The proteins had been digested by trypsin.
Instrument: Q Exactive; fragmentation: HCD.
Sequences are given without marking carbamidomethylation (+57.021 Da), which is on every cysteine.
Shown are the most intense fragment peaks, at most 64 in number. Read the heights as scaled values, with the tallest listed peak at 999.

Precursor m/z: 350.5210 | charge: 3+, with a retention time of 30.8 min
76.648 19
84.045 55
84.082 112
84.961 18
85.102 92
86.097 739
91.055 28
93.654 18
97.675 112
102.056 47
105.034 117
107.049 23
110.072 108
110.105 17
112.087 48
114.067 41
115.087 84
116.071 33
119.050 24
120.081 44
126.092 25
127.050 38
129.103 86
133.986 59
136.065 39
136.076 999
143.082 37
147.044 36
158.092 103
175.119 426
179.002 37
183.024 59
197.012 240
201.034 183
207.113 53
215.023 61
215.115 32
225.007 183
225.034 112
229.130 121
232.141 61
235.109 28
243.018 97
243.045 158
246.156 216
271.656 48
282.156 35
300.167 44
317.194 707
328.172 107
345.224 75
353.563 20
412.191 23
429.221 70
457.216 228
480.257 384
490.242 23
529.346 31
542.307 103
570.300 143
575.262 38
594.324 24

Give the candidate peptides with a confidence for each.
GNRELYAAR
Chance of being right: 0.99

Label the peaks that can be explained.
{"immonium Y": 136.076, "immonium L/I": 86.097, "y3": 317.194, "y1": 175.119, "y4": 480.257, "b4": 457.216, "y2": 246.156, "b5": 570.300, "y2-17": 229.130, "b3": 328.172, "y1-17": 158.092, "a5": 542.307, "internal-AA-28": 115.087, "b8-18(2+)": 429.221, "immonium E-18": 84.045, "internal-YA-28": 207.113, "immonium R-17": 112.087, "immonium E": 102.056, "y3-17": 300.167, "internal-AA": 143.082, "internal-YA": 235.109}

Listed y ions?
y1, y2, y3 and y4.